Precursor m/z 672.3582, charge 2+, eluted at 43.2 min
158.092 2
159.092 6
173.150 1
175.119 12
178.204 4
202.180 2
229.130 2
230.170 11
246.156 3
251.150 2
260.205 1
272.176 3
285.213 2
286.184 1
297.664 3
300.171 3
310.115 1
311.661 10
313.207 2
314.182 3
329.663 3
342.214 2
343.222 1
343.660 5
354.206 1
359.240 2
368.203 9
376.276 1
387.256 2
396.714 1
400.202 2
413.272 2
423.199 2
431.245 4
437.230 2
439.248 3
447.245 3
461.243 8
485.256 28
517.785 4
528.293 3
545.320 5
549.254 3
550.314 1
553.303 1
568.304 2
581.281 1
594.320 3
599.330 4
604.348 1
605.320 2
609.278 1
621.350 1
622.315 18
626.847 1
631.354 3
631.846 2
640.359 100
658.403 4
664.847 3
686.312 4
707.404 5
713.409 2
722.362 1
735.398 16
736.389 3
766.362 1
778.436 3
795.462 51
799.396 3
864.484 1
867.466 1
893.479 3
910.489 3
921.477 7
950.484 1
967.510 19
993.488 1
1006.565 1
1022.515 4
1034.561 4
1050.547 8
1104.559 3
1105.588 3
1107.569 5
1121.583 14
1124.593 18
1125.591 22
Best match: (tmt)-M(ox)GDHLWIAR [high]
Modified residues: a TMT 6/10/11-plex tag on the N-terminus and oxidation on M1 | Calculated mass: 1342.7019 Da | Precursor error: -0.0 ppm | Bond coverage: 8 of 8 | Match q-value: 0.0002 | Source protein: Glutamine synthetase (Glul, P15105) | Location: 214-222
Fragment ions: 158.092 (y1-NH3), 159.092 (imm. W), 175.119 (y1), 229.130 (y2-NH3), 230.170 (whole tag), 246.156 (y2), 310.115 (int(GDH)), 342.214 (y3-NH3), 343.660 (b4²⁺), 359.240 (y3), 400.202 (b5²⁺), 423.199 (int(GDHL)), 437.230 (int(HLW)), 485.256 (b3-CH4SO), 528.293 (y4-NH3), 545.320 (y4), 549.254 (b3), 550.314 (int(HLWI)), 622.315 (b4-CH4SO), 640.359 (precursor-CH4SO²⁺), 658.403 (y5), 686.312 (b4), 735.398 (b5-CH4SO), 778.436 (y6-NH3), 795.462 (y6), 799.396 (b5), 910.489 (y7), 921.477 (b6-CH4SO), 950.484 (y8-NH3), 967.510 (y8), 1034.561 (b7-CH4SO)

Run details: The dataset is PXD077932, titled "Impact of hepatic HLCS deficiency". The sample under study is from Mus musculus. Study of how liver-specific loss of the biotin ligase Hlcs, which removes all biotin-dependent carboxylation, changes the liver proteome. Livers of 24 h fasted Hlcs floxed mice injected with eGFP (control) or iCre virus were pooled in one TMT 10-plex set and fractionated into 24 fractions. Enzyme: trypsin. The instrument in this experiment was Orbitrap Fusion Lumos; ions were fragmented by HCD.